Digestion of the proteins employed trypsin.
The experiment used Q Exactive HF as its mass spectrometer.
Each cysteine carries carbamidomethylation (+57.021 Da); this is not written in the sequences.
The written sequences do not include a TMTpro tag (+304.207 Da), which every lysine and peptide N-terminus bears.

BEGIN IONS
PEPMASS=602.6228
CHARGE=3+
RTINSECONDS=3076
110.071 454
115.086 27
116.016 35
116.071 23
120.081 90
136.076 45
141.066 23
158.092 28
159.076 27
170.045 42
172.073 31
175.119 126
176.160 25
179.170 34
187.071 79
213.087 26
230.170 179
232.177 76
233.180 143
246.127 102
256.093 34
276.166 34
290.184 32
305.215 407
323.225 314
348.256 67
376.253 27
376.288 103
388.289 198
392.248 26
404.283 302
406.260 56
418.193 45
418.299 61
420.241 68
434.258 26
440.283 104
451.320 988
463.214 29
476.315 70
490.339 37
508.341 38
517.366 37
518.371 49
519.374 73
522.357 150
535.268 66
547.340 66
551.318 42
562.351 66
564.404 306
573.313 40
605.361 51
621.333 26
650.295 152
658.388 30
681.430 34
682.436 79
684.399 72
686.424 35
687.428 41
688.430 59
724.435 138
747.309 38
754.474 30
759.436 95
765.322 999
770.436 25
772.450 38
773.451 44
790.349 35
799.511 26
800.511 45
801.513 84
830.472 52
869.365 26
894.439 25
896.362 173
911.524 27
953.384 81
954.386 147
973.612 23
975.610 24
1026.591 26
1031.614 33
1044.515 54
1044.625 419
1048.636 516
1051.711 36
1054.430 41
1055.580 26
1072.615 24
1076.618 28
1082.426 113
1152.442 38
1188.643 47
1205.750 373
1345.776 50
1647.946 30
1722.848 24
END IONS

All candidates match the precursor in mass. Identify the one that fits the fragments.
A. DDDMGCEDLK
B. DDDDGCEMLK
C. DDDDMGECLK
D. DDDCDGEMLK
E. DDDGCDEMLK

C, namely DDDDMGECLK. Looking at matched b and y ions, we get 5 for A, 6 for B, 10 for C, 5 for D and 5 for E.

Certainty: 99%
Explained peaks:
y1 +K: 451.32
y2 +L: 564.40
y3 +C: 724.44
b1 +D: 420.24
b2 +D: 535.27
b3 +D: 650.30
b4 +D: 765.32
b5 +M: 896.36
b6 +G: 953.38
b7 +E: 1082.43
b4-H2O: 747.31
a1: 392.25
a7: 1054.43
intact tag: 305.22